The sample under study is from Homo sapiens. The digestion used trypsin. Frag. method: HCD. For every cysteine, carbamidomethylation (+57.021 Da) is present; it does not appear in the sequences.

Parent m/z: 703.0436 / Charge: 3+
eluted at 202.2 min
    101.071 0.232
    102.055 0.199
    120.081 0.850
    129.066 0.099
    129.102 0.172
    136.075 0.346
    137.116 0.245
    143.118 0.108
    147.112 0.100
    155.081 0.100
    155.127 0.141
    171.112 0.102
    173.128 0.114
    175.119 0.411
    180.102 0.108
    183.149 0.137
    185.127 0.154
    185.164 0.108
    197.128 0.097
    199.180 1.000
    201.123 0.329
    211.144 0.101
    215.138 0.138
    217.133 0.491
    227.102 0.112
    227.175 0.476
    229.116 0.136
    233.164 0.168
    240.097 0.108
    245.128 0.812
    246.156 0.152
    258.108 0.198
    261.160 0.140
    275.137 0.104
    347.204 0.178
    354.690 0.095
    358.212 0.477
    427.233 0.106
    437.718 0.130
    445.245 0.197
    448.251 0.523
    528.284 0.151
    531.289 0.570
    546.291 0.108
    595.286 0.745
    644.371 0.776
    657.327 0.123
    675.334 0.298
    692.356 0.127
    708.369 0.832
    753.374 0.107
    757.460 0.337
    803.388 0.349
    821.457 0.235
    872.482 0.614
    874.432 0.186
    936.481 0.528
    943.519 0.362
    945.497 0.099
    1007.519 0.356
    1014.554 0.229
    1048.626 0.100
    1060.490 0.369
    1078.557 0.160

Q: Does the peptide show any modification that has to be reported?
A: Yep: oxidation on M15.

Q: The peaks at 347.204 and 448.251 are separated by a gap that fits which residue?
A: Gap: 101.047 | Match: threonine (T) | Residue mass: 101.048

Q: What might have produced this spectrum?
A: ILPFLSTEQAADILM(+15.99)TTAR
P(correct): 0.99

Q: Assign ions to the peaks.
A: 175.119 -> y1, 246.156 -> y2, 347.204 -> y3, 448.251 -> y4, 595.286 -> y5, 708.369 -> y6, 354.690 -> y6(2+), 821.457 -> y7, 936.481 -> y8, 1007.519 -> y9, 1078.557 -> y10, 227.175 -> b2, 531.289 -> y5-CH4SO, 644.371 -> y6-CH4SO, 757.460 -> y7-CH4SO, 872.482 -> y8-CH4SO, 943.519 -> y9-CH4SO, 1014.554 -> y10-CH4SO, 199.180 -> a2, 258.108 -> int AAD, 358.212 -> int LPF, 445.245 -> int PFLS, 546.291 -> int PFLST, 675.334 -> int PFLSTE, 101.071 -> imm Q, 102.055 -> imm E, 120.081 -> imm F

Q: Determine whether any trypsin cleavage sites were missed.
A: None present.

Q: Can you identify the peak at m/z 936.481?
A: You are looking at y8 at m/z 936.481, which corresponds to the last 8 residues (DILMTTAR), charge 1+.

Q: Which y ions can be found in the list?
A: y1, y2, y3, y4, y5, y6, y7, y8, y9 and y10.

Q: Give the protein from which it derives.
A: Protein PAT1 homolog 1 (PATL1, Q86TB9), residues 600 to 618.